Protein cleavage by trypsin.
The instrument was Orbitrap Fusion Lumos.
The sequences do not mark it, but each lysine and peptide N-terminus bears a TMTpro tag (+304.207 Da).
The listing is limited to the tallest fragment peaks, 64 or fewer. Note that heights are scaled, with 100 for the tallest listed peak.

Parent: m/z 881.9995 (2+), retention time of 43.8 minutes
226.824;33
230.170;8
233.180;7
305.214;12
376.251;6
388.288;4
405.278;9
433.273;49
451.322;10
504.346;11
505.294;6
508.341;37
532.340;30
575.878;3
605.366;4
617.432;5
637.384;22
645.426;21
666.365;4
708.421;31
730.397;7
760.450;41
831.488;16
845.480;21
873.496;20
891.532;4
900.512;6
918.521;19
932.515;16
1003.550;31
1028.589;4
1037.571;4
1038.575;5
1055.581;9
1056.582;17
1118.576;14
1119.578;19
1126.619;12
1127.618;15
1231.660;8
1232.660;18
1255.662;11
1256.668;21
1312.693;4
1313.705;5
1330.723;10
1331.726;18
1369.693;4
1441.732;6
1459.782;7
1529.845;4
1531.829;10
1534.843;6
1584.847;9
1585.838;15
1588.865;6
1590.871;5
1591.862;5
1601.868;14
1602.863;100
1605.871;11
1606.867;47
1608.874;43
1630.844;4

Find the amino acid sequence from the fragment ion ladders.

Precursor neutral mass is 1761.984 Da (m/z 881.9995, charge state 2+).

We read the y series from the C-terminus, starting from water plus a proton (19.018):
y1 451.322: +432.304 = K(+304.21)
y2 508.341: +57.019 = G
y3 637.384: +129.043 = E
y4 708.421: +71.037 = A
y5 845.480: +137.059 = H
y6 932.515: +87.035 = S
y7 1003.550: +71.035 = A
y8 1118.576: +115.026 = D
y9 1231.660: +113.084 = L/I
y10 1330.723: +99.063 = V
Subtract the last y ion from the whole peptide (MH+): 432.27 = Q with the terminal +304.21

b ladder as read from the N-terminus, with a proton (1.007) as the base:
b1 433.273: +432.266 = Q with the terminal +304.21
b2 532.340: +99.067 = V
b3 645.426: +113.086 = L/I
b4 760.450: +115.024 = D
b5 831.488: +71.038 = A
b6 918.521: +87.033 = S
b7 1055.581: +137.060 = H
b8 1126.619: +71.038 = A
b9 1255.662: +129.043 = E
b10 1312.693: +57.031 = G
Taking water and the last b ion from MH+ leaves 432.29 = K(+304.21)

With a calculated mass of 1761.987 Da, QVIDASHAEGK is the matched peptide. Note that the steps do not separate L from I.

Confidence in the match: 99%
Fragment assignments: 305.214 is cleaved tag | 405.278 is a1 | 433.273 is b1 | 451.322 is y1 | 504.346 is a2 | 508.341 is y2 | 532.340 is b2 | 617.432 is a3 | 637.384 is y3 | 645.426 is b3 | 708.421 is y4 | 760.450 is b4 | 831.488 is b5 | 845.480 is y5 | 873.496 is precursor-NH3++ | 900.512 is b6-H2O | 918.521 is b6 | 932.515 is y6 | 1003.550 is y7 | 1037.571 is b7-H2O | 1055.581 is b7 | 1118.576 is y8 | 1119.578 is y8 13C | 1126.619 is b8 | 1127.618 is b8 13C | 1231.660 is y9 | 1255.662 is b9 | 1312.693 is b10 | 1313.705 is y10-NH3 | 1330.723 is y10